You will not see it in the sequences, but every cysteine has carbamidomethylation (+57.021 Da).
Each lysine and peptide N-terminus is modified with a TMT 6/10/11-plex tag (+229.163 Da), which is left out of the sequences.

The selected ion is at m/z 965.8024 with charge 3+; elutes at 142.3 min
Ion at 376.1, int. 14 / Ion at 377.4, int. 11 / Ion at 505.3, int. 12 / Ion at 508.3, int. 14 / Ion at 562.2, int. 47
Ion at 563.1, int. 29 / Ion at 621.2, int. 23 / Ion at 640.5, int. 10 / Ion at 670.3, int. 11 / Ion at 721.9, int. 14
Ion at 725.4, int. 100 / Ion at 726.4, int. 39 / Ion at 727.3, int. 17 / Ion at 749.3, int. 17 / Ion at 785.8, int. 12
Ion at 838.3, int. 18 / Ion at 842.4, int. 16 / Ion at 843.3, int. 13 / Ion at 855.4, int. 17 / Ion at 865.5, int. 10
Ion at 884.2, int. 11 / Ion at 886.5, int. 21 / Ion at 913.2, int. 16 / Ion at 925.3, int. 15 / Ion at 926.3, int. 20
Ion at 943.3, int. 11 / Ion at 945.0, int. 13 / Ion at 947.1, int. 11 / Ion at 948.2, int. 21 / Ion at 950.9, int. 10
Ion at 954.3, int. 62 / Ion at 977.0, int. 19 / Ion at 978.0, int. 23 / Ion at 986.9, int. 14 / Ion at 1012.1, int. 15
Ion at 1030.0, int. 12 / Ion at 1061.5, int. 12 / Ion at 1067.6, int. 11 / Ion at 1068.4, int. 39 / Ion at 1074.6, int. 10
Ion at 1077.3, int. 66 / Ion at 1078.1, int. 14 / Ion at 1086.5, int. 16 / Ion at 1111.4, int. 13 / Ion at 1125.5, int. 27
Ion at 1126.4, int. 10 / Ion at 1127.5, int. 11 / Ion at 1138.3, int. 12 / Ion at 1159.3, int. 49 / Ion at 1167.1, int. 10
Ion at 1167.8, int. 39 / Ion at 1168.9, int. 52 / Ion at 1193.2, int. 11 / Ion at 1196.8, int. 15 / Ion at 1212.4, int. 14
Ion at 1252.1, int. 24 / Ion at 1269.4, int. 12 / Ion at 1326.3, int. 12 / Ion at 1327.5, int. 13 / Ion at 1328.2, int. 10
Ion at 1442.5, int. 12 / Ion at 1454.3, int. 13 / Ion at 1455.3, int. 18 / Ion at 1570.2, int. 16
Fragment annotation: 725.4 (y4), 1077.3 (b19-H2O++), 562.2 (y3), 1167.8 (b20++), 726.4 (y4 13C), 1125.5 (b8), 621.2 (b3), 977.0 (b17-H2O++), 838.3 (y5), 749.3 (b4), 855.4 (b14-H2O++), 842.4 (y14++), 925.3 (y6), 508.3 (b2), 376.1 (y1), 1212.4 (b9), 1111.4 (y8), 505.3 (y2), 785.8 (y13++ or b12++), 1269.4 (y10), 1138.3 (y20++), 1126.4 (b8 13C)
Possible sequences:
#1 FMIQGGDFSNQN(+0.98)GTGGESIYGEK - 55%
#2 FMIQGGDFSN(+0.98)QNGTGGESIYGEK - 40%
Positional isomers that this scan does not fully resolve.
Precursor neutral mass: 2894.385 Da

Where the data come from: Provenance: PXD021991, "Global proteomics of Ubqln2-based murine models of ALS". Species in the dataset: Homo sapiens and Mus musculus. Proteins were digested with trypsin. Precursor fragmentation: CID. Low-resolution MS/MS; allow 0.5 m/z on fragment masses.